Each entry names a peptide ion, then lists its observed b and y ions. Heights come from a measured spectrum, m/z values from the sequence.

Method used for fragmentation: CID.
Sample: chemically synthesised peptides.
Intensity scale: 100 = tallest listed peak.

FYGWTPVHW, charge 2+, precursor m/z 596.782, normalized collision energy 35
205.0972=2 "y1"
311.1390=29 "b2"
320.1661=1 "y5 2+"
342.1561=5 "y2"
368.1605=12 "b3"
413.2057=1 "y6 2+"
441.2245=1 "y3"
494.7374=3 "b8 2+"
523.2482=5 "y8 2+"
538.2772=44 "y4"
554.2398=21 "b4"
639.3250=55 "y5"
655.2875=12 "b5"
752.3402=1 "b6"
825.4042=11 "y6"
851.4086=2 "b7"
882.4257=100 "y7"
988.4676=4 "b8"
1045.4890=4 "y8"

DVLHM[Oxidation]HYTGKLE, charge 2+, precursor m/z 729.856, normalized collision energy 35
215.1026=1 "b2"
261.1445=4 "y2"
328.1867=1 "b3"
375.1736=1 "b6 2+"
389.2395=4 "y3"
424.2191=1 "y7 2+"
446.2609=13 "y4"
456.7053=1 "b7 2+"
465.2456=13 "b4"
497.7368=1 "y8 2+"
507.2291=5 "b8 2+"
535.7398=10 "b9 2+"
547.3086=14 "y5"
566.2662=20 "y9 2+"
599.7873=67 "b10 2+"
612.2810=10 "b5"
622.8082=27 "y10 2+"
656.3293=100 "b11 2+"
672.3425=98 "y11 2+"
710.3719=13 "y6"
749.3399=9 "b6"
847.4308=18 "y7"
912.4033=22 "b7"
994.4662=14 "y8"
1013.4509=11 "b8"
1070.4724=8 "b9"
1131.5251=9 "y9"
1198.5674=5 "b10"
1244.6093=2 "y10"
1311.6514=1 "b11"

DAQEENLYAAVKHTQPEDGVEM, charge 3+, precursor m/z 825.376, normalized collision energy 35
279.1009=6 "y2"
315.1299=3 "b3"
435.1908=3 "y4"
444.1725=5 "b4"
550.2177=1 "y5"
573.2151=5 "b5"
666.8251=1 "b12 2+"
679.2603=3 "y6"
685.3245=6 "y12 2+"
687.2580=6 "b6"
720.8430=5 "y13 2+"
756.3616=2 "y14 2+"
776.3131=27 "y7"
785.8784=8 "b14 2+"
800.3421=3 "b7"
837.8932=6 "y15 2+"
849.9077=6 "b15 2+"
894.4352=8 "y16 2+"
898.4341=1 "b16 2+"
904.3717=2 "y8"
951.4567=22 "y17 2+"
962.9554=5 "b17 2+"
963.4054=5 "b8"
1015.9780=45 "y18 2+"
1020.4689=11 "b18 2+"
1034.4425=1 "b9"
1048.9796=2 "b19 2+"
1080.4993=94 "y19 2+"
1098.5138=100 "b20 2+"
1105.4796=2 "b10"
1142.4783=1 "y10"
1144.5286=16 "y20 2+"
1163.0352=84 "b21 2+"
1204.5481=4 "b11"
1332.6431=1 "b12"
1469.7019=1 "b13"

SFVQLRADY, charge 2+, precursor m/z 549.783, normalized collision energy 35
182.0812=23 "y1"
235.1077=66 "b2"
297.1081=16 "y2"
319.1689=1 "y5 2+"
334.1761=36 "b3"
366.2136=4 "b6 2+"
368.1452=13 "y3"
383.1981=3 "y6 2+"
401.7321=1 "b7 2+"
432.7323=57 "y7 2+"
459.2456=59 "b8 2+"
462.2347=16 "b4"
506.2665=7 "y8 2+"
524.2463=60 "y4"
575.3188=20 "b5"
637.3304=67 "y5"
731.4199=38 "b6"
765.3890=100 "y6"
802.4570=22 "b7"
864.4574=86 "y7"
917.4839=56 "b8"

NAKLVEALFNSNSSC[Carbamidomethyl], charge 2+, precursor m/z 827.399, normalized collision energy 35
266.0805=7 "y2"
314.1823=4 "b3"
353.1125=8 "y3"
420.2529=1 "b8 2+"
427.2664=14 "b4"
467.1555=7 "y4"
526.3348=56 "b5"
554.1875=24 "y5"
594.3246=4 "b11 2+"
651.3461=17 "b12 2+"
655.3774=56 "b6"
668.2304=64 "y6"
694.8621=12 "b13 2+"
726.4145=61 "b7"
734.8586=12 "y13 2+"
738.3781=14 "b14 2+"
770.3772=7 "y14 2+"
815.2988=100 "y7"
839.4985=77 "b8"
928.3829=54 "y8"
986.5670=94 "b9"
999.4200=48 "y9"
1100.6099=31 "b10"
1128.4626=59 "y10"
1187.6418=17 "b11"
1227.5310=10 "y11"
1301.6848=15 "b12"
1340.6151=8 "y12"
1388.7168=16 "b13"
1468.7101=2 "y13"
1475.7489=11 "b14"

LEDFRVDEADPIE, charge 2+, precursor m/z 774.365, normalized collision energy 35
243.1339=1 "b2"
261.1445=1 "y2"
358.1609=43 "b3"
358.1973=43 "y3"
473.2242=16 "y4"
505.2293=1 "b4"
522.2538=1 "y9 2+"
538.2563=1 "b9 2+"
544.2613=4 "y5"
595.7698=3 "b10 2+"
595.7880=3 "y10 2+"
644.2962=21 "b11 2+"
661.3304=5 "b5"
673.3039=5 "y6"
700.8383=73 "b12 2+"
717.8228=1 "y12 2+"
760.3988=5 "b6"
788.3309=2 "y7"
875.4258=8 "b7"
887.3993=4 "y8"
1004.4683=11 "b8"
1043.5004=3 "y9"
1075.5055=29 "b9"
1190.5323=100 "b10"
1190.5688=100 "y10"
1287.5852=3 "b11"
1305.5957=4 "y11"
1400.6692=3 "b12"
1434.6383=1 "y12"

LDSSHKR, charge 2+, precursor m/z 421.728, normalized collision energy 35
175.1190=19 "y1"
229.1183=12 "b2"
264.1561=1 "y4 2+"
270.6243=2 "b5 2+"
303.2139=10 "y2"
307.6721=100 "y5 2+"
316.1503=5 "b3"
365.1855=35 "y6 2+"
403.1823=23 "b4"
440.2728=33 "y3"
527.3049=8 "y4"
540.2413=8 "b5"
614.3369=27 "y5"
668.3362=13 "b6"
729.3638=7 "y6"